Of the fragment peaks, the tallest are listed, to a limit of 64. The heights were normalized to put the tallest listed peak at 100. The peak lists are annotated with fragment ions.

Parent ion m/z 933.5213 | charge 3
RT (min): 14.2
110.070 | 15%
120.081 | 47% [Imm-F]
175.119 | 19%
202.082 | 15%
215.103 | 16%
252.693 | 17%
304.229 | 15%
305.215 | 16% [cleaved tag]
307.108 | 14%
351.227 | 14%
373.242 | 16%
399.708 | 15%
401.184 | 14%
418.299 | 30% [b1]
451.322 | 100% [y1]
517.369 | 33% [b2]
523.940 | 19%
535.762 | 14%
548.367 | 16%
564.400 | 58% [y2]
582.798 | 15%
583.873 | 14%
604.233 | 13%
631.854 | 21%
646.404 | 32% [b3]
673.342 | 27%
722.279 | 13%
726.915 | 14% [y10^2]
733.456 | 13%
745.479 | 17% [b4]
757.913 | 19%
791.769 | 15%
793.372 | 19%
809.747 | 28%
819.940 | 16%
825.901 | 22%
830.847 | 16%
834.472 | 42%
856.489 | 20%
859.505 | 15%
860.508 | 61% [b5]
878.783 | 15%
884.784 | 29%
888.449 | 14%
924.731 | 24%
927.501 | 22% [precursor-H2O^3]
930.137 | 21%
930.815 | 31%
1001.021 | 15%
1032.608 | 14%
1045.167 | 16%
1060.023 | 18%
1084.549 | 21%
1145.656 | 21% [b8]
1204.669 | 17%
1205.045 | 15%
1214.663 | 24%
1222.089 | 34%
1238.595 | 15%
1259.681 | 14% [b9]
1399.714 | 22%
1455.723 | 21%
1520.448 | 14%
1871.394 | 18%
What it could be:
1. (+304.21)-IVEVDVDANSLNSNDVFVLK(+304.21), probability 0.99
PTMs: a TMTpro tag on the N-terminus and a TMTpro tag on K20 | Theoretical neutral mass: 2797.5359 Da | Error: +2.2 ppm | Intensity explained: 33% | Bonds covered: 10 of 19 | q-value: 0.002 | Protein: Scinderin (SCIN, Q9Y6U3) | Residues: 525-544 | Species: Homo sapiens | Observed mass: 2797.542 Da | Order not shown by the fragments: V6-A8, L11-V18

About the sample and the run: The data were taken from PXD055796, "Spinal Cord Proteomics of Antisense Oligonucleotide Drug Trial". The sample analysed here came from Homo sapiens. Experimental condition: run type: fraction series; material: spinal cord tissue; extract: high-pH reversed-phase peptide fraction; fraction: 86. The peptides result from digestion with trypsin. The measurements used Orbitrap Astral as the mass spectrometer and HCD for fragmentation.